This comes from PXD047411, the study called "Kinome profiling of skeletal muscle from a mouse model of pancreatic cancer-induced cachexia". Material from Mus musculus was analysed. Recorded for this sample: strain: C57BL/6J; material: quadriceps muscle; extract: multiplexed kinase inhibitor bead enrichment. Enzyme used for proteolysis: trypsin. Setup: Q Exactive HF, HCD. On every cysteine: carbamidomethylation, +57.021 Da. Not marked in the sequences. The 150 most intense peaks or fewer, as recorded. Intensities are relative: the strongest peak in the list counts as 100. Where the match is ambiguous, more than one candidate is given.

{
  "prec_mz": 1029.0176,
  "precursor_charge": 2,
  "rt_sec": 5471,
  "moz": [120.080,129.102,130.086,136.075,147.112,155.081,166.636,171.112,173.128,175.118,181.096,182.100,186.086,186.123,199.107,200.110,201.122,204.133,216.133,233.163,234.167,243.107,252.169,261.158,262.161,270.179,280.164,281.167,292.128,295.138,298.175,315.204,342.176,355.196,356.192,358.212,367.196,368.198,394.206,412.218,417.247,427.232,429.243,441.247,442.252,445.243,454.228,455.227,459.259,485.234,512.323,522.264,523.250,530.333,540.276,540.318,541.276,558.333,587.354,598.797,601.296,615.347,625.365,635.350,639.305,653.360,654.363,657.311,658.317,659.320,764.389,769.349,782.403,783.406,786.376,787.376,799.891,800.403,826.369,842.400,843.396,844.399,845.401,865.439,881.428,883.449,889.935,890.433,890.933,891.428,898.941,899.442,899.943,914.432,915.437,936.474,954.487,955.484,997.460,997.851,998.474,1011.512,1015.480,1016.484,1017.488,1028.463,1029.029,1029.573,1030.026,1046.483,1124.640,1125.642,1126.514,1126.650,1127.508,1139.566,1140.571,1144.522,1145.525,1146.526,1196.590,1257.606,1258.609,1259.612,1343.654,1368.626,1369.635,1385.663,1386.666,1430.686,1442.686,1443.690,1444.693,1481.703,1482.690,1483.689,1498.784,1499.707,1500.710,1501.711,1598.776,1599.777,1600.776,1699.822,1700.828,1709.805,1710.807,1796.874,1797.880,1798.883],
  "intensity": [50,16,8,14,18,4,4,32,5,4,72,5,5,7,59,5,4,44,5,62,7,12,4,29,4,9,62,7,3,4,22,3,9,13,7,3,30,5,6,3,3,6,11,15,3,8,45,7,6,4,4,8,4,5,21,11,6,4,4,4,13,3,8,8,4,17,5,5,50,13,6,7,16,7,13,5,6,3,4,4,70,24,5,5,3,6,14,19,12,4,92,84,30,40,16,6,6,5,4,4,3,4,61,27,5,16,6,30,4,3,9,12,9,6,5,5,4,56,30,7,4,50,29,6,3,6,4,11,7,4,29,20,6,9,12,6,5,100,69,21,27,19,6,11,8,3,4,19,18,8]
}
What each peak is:
y15: 1499.707
y18^2: 898.941
y18^2 iso1: 899.442
internal PT-H2O: 181.096
y8: 843.396
y15 iso1: 1500.710
internal PTV-H2O: 280.164
a2: 233.163
y10: 1015.480
internal PT: 199.107
y11: 1144.522
imm F: 120.080
y6: 658.317
y12: 1257.606
y4: 454.228
y2: 204.133
y9: 914.432
internal PT-CO: 171.112
y11 iso1: 1145.525
y18^2 iso2: 899.943
y3: 367.196
b2: 261.158
y12 iso1: 1258.609
y14: 1442.686
y10 iso1: 1016.484
y16: 1598.776
y8 iso1: 844.399
internal PTV: 298.175
internal PTVGGQ: 540.276
y15 iso2: 1501.711
y14 iso1: 1443.690
y18: 1796.874
y16 iso1: 1599.777
y18-NH3^2: 890.433
y1: 147.112
y18 iso1: 1797.880
y9 iso1: 915.437
y1-H2O: 129.102
b4-H2O: 441.247
imm Y: 136.075
y18-H2O^2: 889.935
internal PTVG: 355.196
y7: 786.376
y5: 601.296
y6 iso1: 659.320
y15-NH3: 1482.690
y18-NH3^2 iso1: 890.933
internal GGQ: 243.107
b5-H2O: 540.318
y17: 1699.822
y13: 1385.663
internal VGGQ: 342.176
y11-H2O: 1126.514
y15-H2O: 1481.703
y1-NH3: 130.086
y18 iso2: 1798.883
y17 iso1: 1700.828
y2-H2O: 186.123
y13 iso1: 1386.666
a2 iso1: 234.167
y4 iso1: 455.227
y11 iso2: 1146.526
y7-NH3: 769.349
internal GGQL: 356.192
internal PTV-H2O iso1: 281.167
y12 iso2: 1259.612
b4: 459.259
y15-NH3 iso1: 1483.689
y13-NH3: 1368.626
y14 iso2: 1444.693
y16^2: 799.891
internal PTVGGQ iso1: 541.276
y16 iso2: 1600.776
y10 iso2: 1017.488
y11-H2O iso1: 1127.508
internal PT-H2O iso1: 182.100
internal TV-CO: 173.128
y7 iso1: 787.376
y3 iso1: 368.198
internal GQ: 186.086
internal PT iso1: 200.110
y8 iso2: 845.401
a6: 587.354
y18-NH3^2 iso2: 891.428
b2 iso1: 262.161
internal TV: 201.122
y13-NH3 iso1: 1369.635
y8-NH3: 826.369
internal GFS: 292.128
internal PTVGG: 412.218
b4-H2O iso1: 442.252
b3: 358.212
b6: 615.347
Peptide: FLPTVGGQLETAGQGFSYGK
ID confidence: high
Elemental formula: C94H141N23O29; Theoretical neutral mass: 2056.0266 Da; Error: -2.9 ppm; Cleavages seen: 18 of 19; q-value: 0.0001; Precursor neutral mass: 2056.021 Da; Residues whose order the peaks leave open: F1-L2